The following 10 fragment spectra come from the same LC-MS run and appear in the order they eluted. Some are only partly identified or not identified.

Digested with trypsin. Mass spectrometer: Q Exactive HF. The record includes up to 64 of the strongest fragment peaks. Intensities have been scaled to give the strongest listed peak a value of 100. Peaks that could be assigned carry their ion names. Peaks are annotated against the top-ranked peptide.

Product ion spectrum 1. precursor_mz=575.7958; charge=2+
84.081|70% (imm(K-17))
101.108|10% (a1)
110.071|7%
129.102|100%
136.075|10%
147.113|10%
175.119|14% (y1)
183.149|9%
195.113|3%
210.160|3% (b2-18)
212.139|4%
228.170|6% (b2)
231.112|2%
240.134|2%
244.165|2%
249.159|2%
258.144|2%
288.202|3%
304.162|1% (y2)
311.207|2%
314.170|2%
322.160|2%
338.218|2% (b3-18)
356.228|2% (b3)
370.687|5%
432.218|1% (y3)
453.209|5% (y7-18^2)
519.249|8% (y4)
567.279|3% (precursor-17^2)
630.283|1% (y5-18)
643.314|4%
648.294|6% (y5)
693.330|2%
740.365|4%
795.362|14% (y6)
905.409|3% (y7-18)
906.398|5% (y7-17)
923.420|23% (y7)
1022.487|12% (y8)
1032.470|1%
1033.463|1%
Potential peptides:
- KVQFESQER (0.99)
Molecular formula: C49H79N15O17
Mass error: -0.7 ppm
Measured neutral mass: 1149.577 Da
Order not shown by the fragments: none

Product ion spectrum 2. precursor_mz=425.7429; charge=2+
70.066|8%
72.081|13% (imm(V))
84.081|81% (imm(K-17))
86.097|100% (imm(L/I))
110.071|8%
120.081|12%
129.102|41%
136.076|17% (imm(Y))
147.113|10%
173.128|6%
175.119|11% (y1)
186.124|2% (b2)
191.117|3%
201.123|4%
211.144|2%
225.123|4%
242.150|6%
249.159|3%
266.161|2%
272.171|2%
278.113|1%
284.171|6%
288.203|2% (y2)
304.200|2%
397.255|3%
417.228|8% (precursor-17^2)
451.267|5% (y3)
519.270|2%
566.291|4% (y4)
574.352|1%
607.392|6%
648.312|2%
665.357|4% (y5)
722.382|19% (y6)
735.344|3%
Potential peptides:
- KGVDYIR (0.50)
- KGVDYLR (0.50)
Leucine and isoleucine cannot be told apart here.
Measured neutral mass: 849.471 Da

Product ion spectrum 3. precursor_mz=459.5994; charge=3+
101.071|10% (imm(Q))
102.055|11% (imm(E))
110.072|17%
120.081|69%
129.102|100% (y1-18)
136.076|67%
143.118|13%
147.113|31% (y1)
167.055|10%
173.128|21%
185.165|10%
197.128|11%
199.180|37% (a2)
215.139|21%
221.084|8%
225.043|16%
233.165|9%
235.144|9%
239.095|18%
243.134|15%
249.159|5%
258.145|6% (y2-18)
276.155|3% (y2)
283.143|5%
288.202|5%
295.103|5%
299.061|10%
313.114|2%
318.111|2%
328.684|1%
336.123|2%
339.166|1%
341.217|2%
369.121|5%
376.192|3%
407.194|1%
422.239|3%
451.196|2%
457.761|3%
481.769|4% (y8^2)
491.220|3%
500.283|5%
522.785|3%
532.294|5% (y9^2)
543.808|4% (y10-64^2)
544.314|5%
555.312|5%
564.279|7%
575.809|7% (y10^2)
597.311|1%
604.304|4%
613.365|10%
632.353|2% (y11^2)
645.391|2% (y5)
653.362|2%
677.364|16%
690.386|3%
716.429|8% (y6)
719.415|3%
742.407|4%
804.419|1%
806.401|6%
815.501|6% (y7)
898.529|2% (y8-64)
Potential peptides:
- LLSTM[Oxidation]VAQKLEK (0.99)
Molecular formula: C60H109N15O19S
Mass error: +1.4 ppm
Measured neutral mass: 1375.776 Da
Order not shown by the fragments: Q8-L10

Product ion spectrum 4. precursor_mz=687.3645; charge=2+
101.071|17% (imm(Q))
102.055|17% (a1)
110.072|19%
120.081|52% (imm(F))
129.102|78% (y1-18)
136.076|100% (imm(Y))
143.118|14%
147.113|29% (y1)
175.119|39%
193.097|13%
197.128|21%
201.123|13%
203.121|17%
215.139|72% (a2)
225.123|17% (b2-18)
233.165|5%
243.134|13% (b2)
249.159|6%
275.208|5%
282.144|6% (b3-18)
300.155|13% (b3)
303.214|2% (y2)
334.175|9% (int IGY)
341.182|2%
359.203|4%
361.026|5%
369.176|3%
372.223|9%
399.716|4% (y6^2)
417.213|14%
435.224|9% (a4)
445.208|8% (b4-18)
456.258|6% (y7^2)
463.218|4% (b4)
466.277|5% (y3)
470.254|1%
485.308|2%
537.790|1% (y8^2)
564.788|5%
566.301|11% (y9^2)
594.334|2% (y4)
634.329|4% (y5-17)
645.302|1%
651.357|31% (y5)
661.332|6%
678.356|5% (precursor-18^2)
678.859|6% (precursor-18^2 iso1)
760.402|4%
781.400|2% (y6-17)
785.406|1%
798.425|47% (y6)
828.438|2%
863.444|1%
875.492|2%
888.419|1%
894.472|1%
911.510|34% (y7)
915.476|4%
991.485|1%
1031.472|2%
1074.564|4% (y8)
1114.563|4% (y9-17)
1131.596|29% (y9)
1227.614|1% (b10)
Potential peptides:
- EIGYLFGQYRK (0.99)
Molecular formula: C65H96N16O17
Mass error: +0.4 ppm
Measured neutral mass: 1372.714 Da
Order not shown by the fragments: E1-I2

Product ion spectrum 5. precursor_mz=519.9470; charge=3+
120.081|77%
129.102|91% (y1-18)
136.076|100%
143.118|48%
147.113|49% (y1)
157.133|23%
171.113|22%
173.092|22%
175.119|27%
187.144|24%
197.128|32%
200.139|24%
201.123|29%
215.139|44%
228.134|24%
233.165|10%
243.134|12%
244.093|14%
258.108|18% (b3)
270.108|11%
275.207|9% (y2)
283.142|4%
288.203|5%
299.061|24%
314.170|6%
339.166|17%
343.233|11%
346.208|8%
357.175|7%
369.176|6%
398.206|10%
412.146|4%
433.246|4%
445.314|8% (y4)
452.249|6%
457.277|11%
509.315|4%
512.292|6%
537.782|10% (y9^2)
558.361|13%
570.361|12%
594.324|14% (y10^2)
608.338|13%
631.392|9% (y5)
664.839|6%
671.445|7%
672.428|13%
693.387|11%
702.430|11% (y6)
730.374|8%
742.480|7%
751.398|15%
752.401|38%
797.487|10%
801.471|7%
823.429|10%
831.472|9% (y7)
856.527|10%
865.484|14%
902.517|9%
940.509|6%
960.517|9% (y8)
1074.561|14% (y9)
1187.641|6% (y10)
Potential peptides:
- GAEIINEEAWGLKK (0.90)
Molecular formula: C70H112N18O22
Mass error: -0.4 ppm
Measured neutral mass: 1556.819 Da
Order not shown by the fragments: G1-E3, G11-L12

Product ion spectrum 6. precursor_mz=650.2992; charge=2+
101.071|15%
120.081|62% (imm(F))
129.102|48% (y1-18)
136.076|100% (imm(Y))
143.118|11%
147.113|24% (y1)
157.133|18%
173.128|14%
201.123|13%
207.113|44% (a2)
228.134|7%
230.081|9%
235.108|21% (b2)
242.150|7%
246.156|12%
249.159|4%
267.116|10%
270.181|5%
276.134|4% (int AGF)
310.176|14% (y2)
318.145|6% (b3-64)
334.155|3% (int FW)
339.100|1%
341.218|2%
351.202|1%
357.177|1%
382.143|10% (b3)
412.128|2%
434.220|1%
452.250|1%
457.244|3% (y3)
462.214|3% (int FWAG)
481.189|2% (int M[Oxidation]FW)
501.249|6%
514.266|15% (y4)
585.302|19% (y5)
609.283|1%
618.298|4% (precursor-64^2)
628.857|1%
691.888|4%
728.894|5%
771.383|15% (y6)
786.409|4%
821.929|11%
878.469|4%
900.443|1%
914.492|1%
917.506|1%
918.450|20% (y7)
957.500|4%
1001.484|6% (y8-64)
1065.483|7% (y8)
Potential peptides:
- AYM[Oxidation]FWAGFYK (0.99)
Molecular formula: C66H82N12O14S
Mass error: +3.4 ppm
Measured neutral mass: 1298.584 Da
Order not shown by the fragments: A1-Y2

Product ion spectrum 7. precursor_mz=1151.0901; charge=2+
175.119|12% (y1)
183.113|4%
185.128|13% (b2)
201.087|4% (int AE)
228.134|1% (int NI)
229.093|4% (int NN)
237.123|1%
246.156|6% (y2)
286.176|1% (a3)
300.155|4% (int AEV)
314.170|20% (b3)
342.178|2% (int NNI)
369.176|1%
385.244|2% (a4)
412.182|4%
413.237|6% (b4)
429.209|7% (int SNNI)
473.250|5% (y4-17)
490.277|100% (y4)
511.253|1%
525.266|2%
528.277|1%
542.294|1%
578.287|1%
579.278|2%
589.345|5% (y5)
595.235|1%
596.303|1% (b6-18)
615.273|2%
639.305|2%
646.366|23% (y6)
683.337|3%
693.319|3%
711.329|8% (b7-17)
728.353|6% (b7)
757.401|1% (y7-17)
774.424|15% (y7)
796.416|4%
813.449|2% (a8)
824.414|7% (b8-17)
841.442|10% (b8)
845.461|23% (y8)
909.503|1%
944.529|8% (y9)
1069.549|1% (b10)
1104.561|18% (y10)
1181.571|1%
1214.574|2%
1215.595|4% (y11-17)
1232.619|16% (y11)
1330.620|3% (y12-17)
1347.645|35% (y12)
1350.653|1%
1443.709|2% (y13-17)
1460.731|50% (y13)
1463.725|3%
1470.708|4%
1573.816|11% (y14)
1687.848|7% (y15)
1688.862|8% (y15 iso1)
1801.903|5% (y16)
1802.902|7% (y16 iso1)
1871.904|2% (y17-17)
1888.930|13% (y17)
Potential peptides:
- LAEVSNNIIDQC[Carbamidomethyl]VAQGVPFAR (0.99)
Molecular formula: C99H161N29O32S
Mass error: +3.2 ppm
Measured neutral mass: 2300.166 Da
Order not shown by the fragments: L1-A2, P18-F19

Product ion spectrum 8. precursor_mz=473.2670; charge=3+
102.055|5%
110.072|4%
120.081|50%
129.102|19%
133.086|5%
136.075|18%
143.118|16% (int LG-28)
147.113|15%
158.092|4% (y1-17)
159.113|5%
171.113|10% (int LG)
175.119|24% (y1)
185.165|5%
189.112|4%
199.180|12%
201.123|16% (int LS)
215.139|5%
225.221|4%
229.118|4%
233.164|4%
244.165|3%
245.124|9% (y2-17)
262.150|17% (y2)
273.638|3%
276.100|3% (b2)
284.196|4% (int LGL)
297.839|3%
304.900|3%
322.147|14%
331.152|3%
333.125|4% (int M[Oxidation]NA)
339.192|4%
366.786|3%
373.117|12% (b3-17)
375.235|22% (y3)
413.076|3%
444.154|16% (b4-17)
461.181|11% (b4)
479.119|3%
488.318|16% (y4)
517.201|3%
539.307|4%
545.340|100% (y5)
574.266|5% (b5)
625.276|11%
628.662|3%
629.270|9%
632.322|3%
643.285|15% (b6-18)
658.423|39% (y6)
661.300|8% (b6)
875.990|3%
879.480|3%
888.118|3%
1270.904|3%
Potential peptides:
- QM[Oxidation]NALSVLGLLSR (0.99)
Molecular formula: C60H108N18O19S
Mass error: +2.3 ppm
Measured neutral mass: 1416.779 Da
Order not shown by the fragments: Q1-M2, N3-A4

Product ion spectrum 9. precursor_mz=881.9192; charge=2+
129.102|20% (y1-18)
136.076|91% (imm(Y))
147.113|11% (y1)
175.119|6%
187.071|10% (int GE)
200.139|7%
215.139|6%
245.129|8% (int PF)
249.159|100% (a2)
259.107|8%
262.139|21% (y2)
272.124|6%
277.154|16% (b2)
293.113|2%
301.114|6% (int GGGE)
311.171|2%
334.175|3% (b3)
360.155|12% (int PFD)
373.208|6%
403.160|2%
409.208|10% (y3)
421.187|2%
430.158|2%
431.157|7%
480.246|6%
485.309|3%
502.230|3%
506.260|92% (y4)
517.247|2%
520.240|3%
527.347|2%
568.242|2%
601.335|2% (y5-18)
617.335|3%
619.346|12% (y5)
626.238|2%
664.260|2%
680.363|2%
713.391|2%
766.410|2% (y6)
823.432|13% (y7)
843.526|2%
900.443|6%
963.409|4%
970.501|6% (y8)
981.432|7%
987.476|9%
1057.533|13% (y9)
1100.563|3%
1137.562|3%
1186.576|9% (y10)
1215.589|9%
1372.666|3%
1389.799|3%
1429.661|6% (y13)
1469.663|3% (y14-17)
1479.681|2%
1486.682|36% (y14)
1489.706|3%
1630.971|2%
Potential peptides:
- YIGGGEESFGFLPFDK (0.98)
Molecular formula: C84H115N17O25
Mass error: -0.7 ppm
Measured neutral mass: 1761.824 Da
Order not shown by the fragments: Y1-I2, G4-E6

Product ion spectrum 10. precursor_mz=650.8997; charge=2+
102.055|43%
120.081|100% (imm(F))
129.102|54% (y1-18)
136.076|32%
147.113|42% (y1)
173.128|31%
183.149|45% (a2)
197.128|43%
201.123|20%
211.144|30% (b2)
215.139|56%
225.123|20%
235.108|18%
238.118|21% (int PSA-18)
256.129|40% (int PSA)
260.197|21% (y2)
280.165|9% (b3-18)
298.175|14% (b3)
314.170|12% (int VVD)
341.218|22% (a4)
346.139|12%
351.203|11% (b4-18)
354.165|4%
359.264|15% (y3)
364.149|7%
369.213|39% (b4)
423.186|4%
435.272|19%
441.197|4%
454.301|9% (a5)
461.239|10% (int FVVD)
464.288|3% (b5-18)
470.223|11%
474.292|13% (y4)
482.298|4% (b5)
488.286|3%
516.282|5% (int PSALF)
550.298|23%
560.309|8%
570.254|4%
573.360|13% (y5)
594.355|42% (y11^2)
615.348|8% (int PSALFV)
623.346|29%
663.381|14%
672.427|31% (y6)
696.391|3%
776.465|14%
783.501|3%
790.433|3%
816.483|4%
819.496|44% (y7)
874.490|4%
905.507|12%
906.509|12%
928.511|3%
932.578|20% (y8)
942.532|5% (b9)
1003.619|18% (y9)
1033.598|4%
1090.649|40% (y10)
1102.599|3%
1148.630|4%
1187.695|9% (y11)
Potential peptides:
- LPSALFVVDVLK (0.99)
Molecular formula: C63H105N13O16
Mass error: +3.6 ppm
Measured neutral mass: 1299.785 Da
Order not shown by the fragments: none